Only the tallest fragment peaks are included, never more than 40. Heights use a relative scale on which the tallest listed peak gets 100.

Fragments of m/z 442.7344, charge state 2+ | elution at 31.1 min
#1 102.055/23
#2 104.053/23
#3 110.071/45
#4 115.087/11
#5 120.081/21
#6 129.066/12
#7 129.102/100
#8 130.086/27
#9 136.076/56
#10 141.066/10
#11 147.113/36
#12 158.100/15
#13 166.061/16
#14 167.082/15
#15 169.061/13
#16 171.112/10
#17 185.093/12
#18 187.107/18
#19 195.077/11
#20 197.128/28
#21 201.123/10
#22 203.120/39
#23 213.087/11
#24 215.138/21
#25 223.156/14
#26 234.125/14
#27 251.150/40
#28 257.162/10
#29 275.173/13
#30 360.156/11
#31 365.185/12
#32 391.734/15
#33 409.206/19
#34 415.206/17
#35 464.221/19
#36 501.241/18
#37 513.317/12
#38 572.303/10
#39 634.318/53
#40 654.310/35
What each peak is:
Imm-H	110.07
Imm-F	120.08
y1-H2O	129.10
y1-NH3	130.09
y1	147.11
y2-NH3	187.11
a2	223.16
b2	251.15
y3-H2O	257.16
y3	275.17
int(PFD)	360.16
y6	634.32
Call: LHPFDAGK (prob. 0.80); or other (prob. 0.20)
Measured neutral mass: 883.454 Da

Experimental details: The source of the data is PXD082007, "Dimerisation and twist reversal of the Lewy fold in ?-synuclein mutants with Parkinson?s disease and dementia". The origin of the sample is Homo sapiens. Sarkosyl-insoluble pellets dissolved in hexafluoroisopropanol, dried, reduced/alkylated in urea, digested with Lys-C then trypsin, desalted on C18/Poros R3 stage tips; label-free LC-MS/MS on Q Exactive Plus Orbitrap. Conditions of this sample: material: brain; extract: sarkosyl-insoluble fraction; method: label-free LC-MS/MS, Q Exactive Plus. The peptides result from digestion with trypsin. These are HCD spectra.